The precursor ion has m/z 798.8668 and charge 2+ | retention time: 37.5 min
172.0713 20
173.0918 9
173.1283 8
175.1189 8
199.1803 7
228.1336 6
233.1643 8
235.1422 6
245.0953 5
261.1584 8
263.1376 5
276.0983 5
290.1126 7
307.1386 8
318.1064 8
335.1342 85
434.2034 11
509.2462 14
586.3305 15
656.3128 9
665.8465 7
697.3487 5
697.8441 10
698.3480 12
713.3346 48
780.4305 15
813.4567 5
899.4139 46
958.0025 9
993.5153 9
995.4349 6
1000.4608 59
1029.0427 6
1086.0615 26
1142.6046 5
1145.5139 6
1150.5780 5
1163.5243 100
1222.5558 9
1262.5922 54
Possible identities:
- NGYVYTWGFGGYGR - 0.99
PTMs: none | Theoretical neutral mass: 1595.7157 Da | Mass error: +2.1 ppm | Share of listed intensity explained: 69% | Cleavages seen: 9 of 13 | Neutral mass: 1595.719 Da
Explained peaks: 175.12 = y_1+ | 509.25 = y_5+ | 656.31 = y_6+ | 713.33 = y_7+ | 899.41 = y_8+ | 1000.46 = y_9+ | 1163.52 = y_10+ | 1262.59 = y_11+ | 172.07 = b_2+ | 335.13 = b_3+ | 434.20 = b_4+ | 318.11 = b_3-NH3+ | 307.14 = a_3+ | 235.14 = internal YV-CO | 263.14 = internal YV

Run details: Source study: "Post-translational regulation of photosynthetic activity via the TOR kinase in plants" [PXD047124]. The sample analysed here came from Nicotiana benthamiana. The study asks how TOR kinase regulates the chloroplast ppGpp synthase RSH3. Proteomic runs in Nicotiana benthamiana leaves test proximity labelling of proteins by TurboID-LST8 against a TurboID-YFP control (with or without co-expressed RSH3-GFP, 30 min or 2 h biotin). They also map phosphosites on immunoprecipitated RSH3 N-terminal region-GFP after TOR inhibition with AZD-8055 or a mock control. Agroinfiltrated leaves; biotin-labelled proteins enriched on streptavidin beads, or GFP-fusions immunoprecipitated with anti-GFP nanobody beads; on-bead or S-trap trypsin digestion; C18 nanoLC, Q Exactive Plus positive mode, top-10 DDA. Sample details: material: leaf; treatment: AZD-8055 (TOR inhibitor); dose: 10 µM. Protease used: trypsin. Method used for fragmentation: HCD.